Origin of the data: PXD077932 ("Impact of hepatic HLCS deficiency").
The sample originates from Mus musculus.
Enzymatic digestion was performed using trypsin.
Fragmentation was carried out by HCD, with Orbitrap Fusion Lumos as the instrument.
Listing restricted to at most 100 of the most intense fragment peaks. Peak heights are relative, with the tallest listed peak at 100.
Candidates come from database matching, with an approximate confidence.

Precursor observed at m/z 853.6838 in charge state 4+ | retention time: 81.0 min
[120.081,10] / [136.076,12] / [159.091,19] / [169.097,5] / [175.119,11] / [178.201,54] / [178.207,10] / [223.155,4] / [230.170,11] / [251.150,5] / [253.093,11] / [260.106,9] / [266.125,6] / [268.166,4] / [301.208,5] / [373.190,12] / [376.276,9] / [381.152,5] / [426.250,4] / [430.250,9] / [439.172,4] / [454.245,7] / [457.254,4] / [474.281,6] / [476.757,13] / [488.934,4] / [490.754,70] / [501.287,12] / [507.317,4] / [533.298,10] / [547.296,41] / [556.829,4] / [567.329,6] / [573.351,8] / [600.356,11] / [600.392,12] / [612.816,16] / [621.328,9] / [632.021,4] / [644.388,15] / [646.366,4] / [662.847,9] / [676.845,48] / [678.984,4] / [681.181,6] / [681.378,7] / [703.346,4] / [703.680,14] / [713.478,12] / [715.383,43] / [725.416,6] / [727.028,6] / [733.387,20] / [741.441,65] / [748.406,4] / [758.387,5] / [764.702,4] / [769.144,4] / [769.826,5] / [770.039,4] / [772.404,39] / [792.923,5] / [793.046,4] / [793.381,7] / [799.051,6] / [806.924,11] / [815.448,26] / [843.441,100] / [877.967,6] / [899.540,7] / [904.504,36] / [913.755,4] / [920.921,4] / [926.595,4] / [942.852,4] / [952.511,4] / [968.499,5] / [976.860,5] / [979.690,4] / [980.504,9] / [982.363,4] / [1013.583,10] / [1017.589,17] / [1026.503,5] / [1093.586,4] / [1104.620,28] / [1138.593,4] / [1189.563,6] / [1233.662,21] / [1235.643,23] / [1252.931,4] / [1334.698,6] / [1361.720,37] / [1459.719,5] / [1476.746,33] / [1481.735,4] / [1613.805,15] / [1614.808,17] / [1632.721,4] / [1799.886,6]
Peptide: [TMT6plex]-AEAVDGAHLMQIFWHDGAESLYPAVWLR
Confidence in the match: high
Other candidates: none found
Molecular formula: C155[13C]4H232N39[15N]O42S; Monoisotopic mass: 3410.7073 Da; Mass error: -0.4 ppm; Explained intensity: 74%; Bonds covered: 26 of 27; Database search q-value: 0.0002; Species: Mus musculus
What each peak is: {"immonium F": 120.081, "immonium Y": 136.076, "immonium W": 159.091, "int(PA)": 169.097, "y1+": 175.119, "int(HL-CO)": 223.155, "intact tag": 230.170, "int(HL)": 251.150, "int(HD)": 253.093, "int(MQ)": 260.106, "int(GAH)": 266.125, "int(PAV)": 268.166, "b1+": 301.208, "int(LMQ)": 373.190, "int(DGAH)": 381.152, "b2+": 430.250, "int(WHD)": 439.172, "int(PAVW)": 454.245, "y3-NH3+": 457.254, "y3+": 474.281, "b8++": 490.754, "b3+": 501.287, "b9++": 547.296, "int(PAVWL)": 567.329, "y4+": 573.351, "b4+": 600.356, "b10++": 612.816, "y5+": 644.388, "b11++": 676.845, "b17+++": 703.346, "b5+": 715.383, "b18+++": 727.028, "b12++": 733.387, "y6+": 741.441, "b19+++": 770.039, "b6+": 772.404, "b20+++": 799.051, "b13++": 806.924, "a7+": 815.448, "b7+": 843.441, "y7+": 904.504, "a8+": 952.511, "b15++": 968.499, "b8+": 980.504, "y8+": 1017.589, "b9+": 1093.586, "y9+": 1104.620, "b20-NH3++": 1189.563, "y10+": 1233.662, "y12+": 1361.720, "y13-NH3+": 1459.719, "y13+": 1476.746, "y14+": 1613.805, "y14+ 13C": 1614.808, "y15+": 1799.886}